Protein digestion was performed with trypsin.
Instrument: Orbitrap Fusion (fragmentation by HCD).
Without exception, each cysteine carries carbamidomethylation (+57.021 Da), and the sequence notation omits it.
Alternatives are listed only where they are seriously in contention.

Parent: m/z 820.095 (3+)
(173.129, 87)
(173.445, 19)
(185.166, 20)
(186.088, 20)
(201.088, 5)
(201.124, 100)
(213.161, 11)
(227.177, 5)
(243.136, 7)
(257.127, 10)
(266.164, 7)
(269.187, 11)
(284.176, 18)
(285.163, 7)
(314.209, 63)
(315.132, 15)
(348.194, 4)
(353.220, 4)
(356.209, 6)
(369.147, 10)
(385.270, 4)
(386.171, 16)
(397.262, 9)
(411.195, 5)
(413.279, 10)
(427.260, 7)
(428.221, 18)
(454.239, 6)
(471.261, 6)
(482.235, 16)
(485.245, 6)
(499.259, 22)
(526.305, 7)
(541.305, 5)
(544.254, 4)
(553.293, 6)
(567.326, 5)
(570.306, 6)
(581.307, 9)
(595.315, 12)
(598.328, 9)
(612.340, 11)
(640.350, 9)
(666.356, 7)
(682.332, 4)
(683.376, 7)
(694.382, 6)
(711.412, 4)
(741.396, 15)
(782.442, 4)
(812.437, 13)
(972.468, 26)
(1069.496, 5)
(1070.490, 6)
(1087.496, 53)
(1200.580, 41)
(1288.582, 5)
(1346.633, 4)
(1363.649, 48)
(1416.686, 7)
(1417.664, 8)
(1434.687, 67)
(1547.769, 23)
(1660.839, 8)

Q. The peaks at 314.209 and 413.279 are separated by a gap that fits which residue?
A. They sit 99.070 apart, and that matches valine (V) (residue mass 99.068).

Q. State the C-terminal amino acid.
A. That is lysine (K).

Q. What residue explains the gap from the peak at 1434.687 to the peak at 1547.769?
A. That is a gap of 113.082, so it matches leucine or isoleucine (L/I) (residue mass 113.084).

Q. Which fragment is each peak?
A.
  284.18 y2 +HK
  397.26 y3 +L
  526.31 y4 +E
  640.35 y5 +N
  741.40 y6 +T
  812.44 y7 +A
  972.47 y8 +C
  1087.50 y9 +D
  544.25 y9^2
  1200.58 y10 +I
  1363.65 y11 +Y
  682.33 y11^2
  1434.69 y12 +A
  1547.77 y13 +I
  1660.84 y14 +L
  201.12 b2 +SL
  314.21 b3 +L
  413.28 b4 +V
  266.16 y2-H2O
  1069.50 y9-H2O
  1346.63 y11-NH3
  1416.69 y12-H2O
  1417.66 y12-NH3
  173.13 a2
  185.17 int LV-CO
  186.09 int AN
  201.09 int AE
  213.16 int LV
  227.18 int LL
  243.14 int EL
  257.13 int ANA
  315.13 int NAE
  348.19 int IAY
  386.17 int ANAE
  427.26 int AELI
  428.22 int NAEL

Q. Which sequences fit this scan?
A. SLLVANAELIAYIDCATNELHK, probability 99%